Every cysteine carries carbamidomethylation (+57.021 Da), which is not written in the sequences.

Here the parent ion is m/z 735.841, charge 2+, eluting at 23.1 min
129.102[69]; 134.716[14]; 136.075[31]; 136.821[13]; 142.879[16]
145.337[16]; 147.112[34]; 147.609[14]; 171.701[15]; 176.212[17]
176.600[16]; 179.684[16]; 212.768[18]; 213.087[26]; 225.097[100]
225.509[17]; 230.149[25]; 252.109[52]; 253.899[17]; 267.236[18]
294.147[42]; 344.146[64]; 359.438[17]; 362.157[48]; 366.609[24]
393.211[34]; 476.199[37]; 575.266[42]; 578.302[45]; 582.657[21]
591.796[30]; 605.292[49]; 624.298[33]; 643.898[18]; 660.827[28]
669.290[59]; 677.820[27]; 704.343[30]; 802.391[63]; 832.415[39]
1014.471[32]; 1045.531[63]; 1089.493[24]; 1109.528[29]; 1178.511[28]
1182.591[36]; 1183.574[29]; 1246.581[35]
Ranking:
  SHHNVGGLPDYM(+15.99)K, 99%
Calculated monoisotopic mass: 1469.6721 Da; Share of listed intensity explained: 59%; From protein: GMP synthase [glutamine-hydrolyzing] (guaA, A5FHB4); Species: Flavobacterium johnsoniae; Observed mass: 1469.667 Da; Order taken from the database: S1-H2, G6-L8, P9-D10
What each peak is:
ion	m/z
y1-18	129.102
imm Y	136.075
y1	147.112
b2	225.097
y2-64	230.149
y2	294.147
b3-18	344.146
b3	362.157
y3-64	393.211
b4	476.199
b5	575.266
y5-64	605.292
y5	669.290
b8	802.391
y8-64	832.415
b10	1014.471
y10-64	1045.531
y10	1109.528
y11-64	1182.591
y11	1246.581

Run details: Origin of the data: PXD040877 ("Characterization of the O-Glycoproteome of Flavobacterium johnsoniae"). The sample derives from Flavobacterium johnsoniae UW101. Experimental condition: strain: UW101; extract: SDS-PAGE gel bands, trypsin digest. The proteins had been digested by trypsin. The experiment used Orbitrap Fusion Lumos as its mass spectrometer.